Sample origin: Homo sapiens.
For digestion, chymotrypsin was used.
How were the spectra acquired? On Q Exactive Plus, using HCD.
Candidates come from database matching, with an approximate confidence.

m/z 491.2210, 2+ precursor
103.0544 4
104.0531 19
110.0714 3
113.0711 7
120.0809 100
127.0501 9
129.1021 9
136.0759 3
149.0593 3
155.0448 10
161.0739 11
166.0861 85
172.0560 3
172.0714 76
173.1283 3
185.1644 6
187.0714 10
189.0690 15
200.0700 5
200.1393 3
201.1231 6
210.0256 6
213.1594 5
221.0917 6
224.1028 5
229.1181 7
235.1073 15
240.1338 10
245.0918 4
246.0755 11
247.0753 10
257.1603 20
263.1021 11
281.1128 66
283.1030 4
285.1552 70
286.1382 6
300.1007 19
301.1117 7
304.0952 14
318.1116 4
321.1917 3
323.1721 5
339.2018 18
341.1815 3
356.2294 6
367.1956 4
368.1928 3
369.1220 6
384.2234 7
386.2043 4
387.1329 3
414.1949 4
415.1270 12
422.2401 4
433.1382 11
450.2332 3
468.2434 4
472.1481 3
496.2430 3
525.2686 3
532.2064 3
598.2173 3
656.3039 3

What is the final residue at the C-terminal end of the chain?
F, phenylalanine.

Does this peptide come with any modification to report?
None.

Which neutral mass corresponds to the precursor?
Result 980.427 Da; calc: (m/z − 1.00728) × 2.

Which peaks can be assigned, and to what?
104.0531 → imm M
120.0809 → imm F
155.0448 → b2-NH3
161.0739 → int(GM-CO)
166.0861 → y1
172.0714 → b2
185.1644 → int(LV-CO)
187.0714 → int(EG)
189.0690 → int(GM)
201.1231 → int(VE-CO)
213.1594 → int(LV)
229.1181 → int(VE)
247.0753 → int(MD)
257.1603 → a3
263.1021 → y2-H2O
281.1128 → y2
285.1552 → b3
286.1382 → int(VEG)
300.1007 → int(EGM-H2O)
304.0952 → int(GMD)
318.1116 → int(EGM)
356.2294 → a4
367.1956 → b4-NH3
384.2234 → b4
433.1382 → int(EGMD)
496.2430 → b5-NH3
598.2173 → y5

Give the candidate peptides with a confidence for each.
GNLVEGMDF
Conf.: 0.99
Close rivals: none found

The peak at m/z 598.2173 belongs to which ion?
m/z 598.2173, ion y5, the last 5 residues (EGMDF), charge 1+.

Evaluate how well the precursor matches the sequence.
Referenced to the computed m/z of 491.2209, the error is +0.1 ppm.

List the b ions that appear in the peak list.
b2, b3 and b4.

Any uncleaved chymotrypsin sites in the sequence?
missed=1; after L3.